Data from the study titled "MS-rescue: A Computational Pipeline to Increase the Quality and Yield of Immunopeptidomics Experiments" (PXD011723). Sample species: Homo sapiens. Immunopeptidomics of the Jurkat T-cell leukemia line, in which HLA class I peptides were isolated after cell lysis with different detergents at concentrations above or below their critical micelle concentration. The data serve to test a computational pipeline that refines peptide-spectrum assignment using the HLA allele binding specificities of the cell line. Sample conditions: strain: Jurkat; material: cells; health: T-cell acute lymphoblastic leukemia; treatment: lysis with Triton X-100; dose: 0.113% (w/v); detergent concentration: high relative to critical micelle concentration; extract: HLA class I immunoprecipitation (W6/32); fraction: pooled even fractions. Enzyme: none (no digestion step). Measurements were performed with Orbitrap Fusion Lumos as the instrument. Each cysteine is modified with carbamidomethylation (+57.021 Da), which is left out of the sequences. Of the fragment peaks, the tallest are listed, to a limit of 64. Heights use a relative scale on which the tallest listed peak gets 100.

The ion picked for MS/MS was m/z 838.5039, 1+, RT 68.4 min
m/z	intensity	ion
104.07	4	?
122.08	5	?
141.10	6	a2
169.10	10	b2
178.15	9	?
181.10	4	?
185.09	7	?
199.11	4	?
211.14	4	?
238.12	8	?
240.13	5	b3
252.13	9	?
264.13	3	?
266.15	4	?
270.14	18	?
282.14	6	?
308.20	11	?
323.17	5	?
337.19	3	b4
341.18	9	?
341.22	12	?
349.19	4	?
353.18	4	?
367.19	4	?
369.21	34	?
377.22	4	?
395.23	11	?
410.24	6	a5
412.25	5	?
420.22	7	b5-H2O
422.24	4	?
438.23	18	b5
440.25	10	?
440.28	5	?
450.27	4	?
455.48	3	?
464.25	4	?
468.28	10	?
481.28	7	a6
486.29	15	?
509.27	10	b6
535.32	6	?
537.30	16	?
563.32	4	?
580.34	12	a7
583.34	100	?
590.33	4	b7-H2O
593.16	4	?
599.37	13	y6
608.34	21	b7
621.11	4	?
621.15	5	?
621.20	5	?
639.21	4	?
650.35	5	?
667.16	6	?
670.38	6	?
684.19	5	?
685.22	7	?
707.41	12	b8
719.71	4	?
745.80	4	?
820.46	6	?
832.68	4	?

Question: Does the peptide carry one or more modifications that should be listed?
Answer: No, none to report.

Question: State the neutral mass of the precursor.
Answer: 837.497 Da, from (m/z − 1.00728) × 1.

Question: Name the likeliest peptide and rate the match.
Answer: APAPTAVVL
Confidence: 98%

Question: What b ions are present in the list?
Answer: b2, b3, b4, b5, b6, b7 and b8.